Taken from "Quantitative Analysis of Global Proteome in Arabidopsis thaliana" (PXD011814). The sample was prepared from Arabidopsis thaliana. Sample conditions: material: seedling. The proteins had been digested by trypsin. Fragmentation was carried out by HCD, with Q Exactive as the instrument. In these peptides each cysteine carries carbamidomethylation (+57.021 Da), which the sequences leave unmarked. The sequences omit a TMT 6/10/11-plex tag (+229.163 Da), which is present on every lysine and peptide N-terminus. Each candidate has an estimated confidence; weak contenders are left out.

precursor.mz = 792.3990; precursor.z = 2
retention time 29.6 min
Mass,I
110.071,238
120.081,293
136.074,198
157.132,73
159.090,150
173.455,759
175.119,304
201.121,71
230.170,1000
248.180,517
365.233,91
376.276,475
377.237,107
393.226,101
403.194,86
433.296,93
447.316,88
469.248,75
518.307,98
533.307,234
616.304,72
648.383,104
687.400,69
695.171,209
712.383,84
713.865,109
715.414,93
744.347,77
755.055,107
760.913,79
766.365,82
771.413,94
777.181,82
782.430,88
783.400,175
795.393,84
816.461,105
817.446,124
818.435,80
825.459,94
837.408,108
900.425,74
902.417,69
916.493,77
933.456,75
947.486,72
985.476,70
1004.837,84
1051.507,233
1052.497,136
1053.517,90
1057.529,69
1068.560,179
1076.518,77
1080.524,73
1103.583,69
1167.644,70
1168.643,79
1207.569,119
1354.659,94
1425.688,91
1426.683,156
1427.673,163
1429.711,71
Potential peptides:
1) FMEEAVDITGSR - 99%
Modifications: only the fixed ones
Elemental formula: C65[13C]4H111N16[15N]O23S
Bond coverage: 7 of 11
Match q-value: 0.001
Residues whose order the peaks leave open: V6-D7, I8-S11
Fragment ions: immonium F at 120.08, y1 at 175.12, tag ion at 230.17, b1 at 377.24, y4-NH3 at 403.19, y5 at 533.31, b4 at 766.37, p-H2O++ at 783.40, y8 at 818.44, b5 at 837.41, y9 at 947.49, b7 at 1051.51, y10 at 1076.52, y11 at 1207.57